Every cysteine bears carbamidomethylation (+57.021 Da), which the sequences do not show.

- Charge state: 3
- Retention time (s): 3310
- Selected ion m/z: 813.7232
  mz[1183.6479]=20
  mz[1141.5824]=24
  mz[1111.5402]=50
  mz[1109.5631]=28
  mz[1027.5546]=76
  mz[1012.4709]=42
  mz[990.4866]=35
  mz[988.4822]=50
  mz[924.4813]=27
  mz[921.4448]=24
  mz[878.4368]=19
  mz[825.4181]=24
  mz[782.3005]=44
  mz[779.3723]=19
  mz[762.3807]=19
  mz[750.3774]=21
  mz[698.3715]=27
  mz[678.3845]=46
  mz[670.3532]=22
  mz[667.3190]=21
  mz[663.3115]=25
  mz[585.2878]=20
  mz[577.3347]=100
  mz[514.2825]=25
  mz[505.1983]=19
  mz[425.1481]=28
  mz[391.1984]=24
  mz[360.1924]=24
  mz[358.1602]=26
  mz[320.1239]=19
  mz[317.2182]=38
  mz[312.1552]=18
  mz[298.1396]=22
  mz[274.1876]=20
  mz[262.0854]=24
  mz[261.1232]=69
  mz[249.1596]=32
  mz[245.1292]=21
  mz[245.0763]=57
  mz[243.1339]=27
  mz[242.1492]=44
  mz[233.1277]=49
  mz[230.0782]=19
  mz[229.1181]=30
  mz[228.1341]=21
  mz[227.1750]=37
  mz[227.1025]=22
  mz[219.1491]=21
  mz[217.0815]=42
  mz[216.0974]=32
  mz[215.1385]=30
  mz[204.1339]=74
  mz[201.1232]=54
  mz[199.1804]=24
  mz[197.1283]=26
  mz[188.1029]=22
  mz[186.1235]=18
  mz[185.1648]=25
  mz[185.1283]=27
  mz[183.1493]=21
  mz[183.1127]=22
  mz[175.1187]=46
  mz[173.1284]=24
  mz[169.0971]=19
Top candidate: DEIM(ox)NYLQLSDIYM(ox)TPYLGK (almost certain, 99%)
Mods: oxidation on M4 and oxidation on M14
Formula: C109H167N23O36S2
Calculated mass: 2438.1386 Da
Error: +3.8 ppm
Backbone bonds with an ion: 10 of 19
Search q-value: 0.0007
Source protein: Glycosyl transferase group 1 (Cthe_3114, A3DK30)
Location: 270-289
Observed mass: 2438.148 Da
Stretches of unproven order: D1-E2, N5-Y6, L7-I12, P16-Y17, G19-K20
Assigned peaks:
  186.12 y2-H2O
  204.13 y2
  217.08 a2
  245.08 b2
  317.22 y3
  358.16 b3
  391.20 int. NYL
  425.15 int. M(ox)NY
  505.20 b4
  577.33 y5
  678.38 y6
  782.30 b6
  825.42 y7
  924.48 y8-CH4SO
  988.48 y8

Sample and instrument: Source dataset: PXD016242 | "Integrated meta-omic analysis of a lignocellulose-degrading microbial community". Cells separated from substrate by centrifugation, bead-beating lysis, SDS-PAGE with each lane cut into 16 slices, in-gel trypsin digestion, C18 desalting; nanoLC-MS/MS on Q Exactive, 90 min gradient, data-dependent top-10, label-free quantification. Cleavage enzyme: trypsin. Instrument and fragmentation method: Q Exactive, HCD.